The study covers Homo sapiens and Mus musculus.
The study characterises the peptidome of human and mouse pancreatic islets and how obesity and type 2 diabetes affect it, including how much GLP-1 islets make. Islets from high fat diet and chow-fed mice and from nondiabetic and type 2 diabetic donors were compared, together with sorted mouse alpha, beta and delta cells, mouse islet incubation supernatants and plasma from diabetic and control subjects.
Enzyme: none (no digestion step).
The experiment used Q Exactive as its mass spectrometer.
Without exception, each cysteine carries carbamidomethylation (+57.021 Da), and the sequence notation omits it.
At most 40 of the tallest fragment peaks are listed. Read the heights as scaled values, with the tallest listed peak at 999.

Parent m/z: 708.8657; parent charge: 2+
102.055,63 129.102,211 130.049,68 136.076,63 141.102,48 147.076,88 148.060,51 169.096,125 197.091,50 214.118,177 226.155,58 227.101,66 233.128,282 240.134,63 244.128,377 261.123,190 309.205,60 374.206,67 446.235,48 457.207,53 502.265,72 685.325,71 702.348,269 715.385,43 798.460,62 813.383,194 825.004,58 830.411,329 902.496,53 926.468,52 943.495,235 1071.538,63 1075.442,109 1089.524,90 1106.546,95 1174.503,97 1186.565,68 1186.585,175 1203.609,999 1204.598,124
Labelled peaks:
702.35  y6
830.41  y7 +Q
943.50  y8 +L
1106.55  y9 +Y
1203.61  y10 +P
214.12  b2 +VN
685.33  y6-NH3
813.38  y7-NH3
926.47  y8-NH3
1089.52  y9-NH3
1186.59  y10-NH3
197.09  b2-NH3
457.21  b4-NH3
233.13  int. PY-CO
261.12  int. PY
374.21  int. PYL
502.27  int. PYLQ
136.08  Y immonium
Candidate: VNPYLQGQRLDN
Probability: 90%
Explained intensity: 63%
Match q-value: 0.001
Organism: Homo sapiens
Precursor neutral mass: 1415.717 Da